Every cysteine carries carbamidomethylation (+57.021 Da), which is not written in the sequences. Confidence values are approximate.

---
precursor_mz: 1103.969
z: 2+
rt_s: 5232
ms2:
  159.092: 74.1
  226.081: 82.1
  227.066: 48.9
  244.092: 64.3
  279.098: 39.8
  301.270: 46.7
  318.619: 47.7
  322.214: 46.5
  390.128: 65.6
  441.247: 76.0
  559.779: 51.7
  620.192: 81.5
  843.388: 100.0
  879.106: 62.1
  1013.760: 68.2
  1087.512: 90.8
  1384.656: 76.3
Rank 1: QDYDDWGLQGWSGEEFFK
ID confidence: 60%
Neutral mass: 2205.923 Da
Assigned peaks: 441.247 = y(3) +FFK, 843.388 = y(7), 1384.656 = y(12), 244.092 = b(2) +QD, 226.081 = b(2)-H2O, 227.066 = b(2)-NH3, 390.128 = b(3)-NH3, 620.192 = b(5)-NH3, 279.098 = int(DY), 159.092 = W immonium

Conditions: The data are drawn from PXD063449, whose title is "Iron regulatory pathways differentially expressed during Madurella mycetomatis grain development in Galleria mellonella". This one is from Madurella mycetomatis. Experimental condition: strain: MM55; material: mycelia; treatment: iron limitation; time: 7 days; medium: iron-deplete yeast nitrogen base with glucose and glutamine, pH 6.5; extract: SDS lysate, FASP tryptic digest. Digestion was done with trypsin. Spectra were acquired by HCD fragmentation; the instrument was Q Exactive.